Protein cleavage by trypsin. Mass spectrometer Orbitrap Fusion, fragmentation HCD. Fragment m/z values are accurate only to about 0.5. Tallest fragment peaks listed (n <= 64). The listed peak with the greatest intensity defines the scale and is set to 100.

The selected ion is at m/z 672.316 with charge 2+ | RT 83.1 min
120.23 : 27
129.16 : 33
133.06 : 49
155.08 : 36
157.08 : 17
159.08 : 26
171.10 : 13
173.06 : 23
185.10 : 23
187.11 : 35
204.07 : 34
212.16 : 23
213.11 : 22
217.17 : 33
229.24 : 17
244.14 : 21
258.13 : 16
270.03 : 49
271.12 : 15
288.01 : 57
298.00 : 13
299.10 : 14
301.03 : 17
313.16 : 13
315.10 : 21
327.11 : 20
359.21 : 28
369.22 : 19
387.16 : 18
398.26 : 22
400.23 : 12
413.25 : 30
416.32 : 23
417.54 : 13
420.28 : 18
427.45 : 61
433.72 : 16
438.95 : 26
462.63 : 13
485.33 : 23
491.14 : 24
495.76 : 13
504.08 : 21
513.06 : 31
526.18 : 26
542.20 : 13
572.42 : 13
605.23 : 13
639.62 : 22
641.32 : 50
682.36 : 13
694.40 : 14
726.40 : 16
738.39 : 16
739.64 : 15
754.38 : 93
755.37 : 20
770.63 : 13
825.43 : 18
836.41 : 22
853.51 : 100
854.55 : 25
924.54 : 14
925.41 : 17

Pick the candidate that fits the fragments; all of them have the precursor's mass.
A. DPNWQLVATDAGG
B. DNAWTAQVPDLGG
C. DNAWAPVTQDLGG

A. Totals of matched b and y ions: 11 for A, 2 for B and 3 for C.

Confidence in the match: 99%
Fragment ions:
- 133.06: y2
- 159.08: Imm-W
- 185.10: a2
- 204.07: y3
- 299.10: a3
- 327.11: b3
- 420.28: y5
- 491.14: y6
- 513.06: b4
- 641.32: b5
- 754.38: b6
- 755.37: b6 iso1
- 836.41: b7-NH3
- 853.51: b7
- 854.55: b7 iso1
- 924.54: b8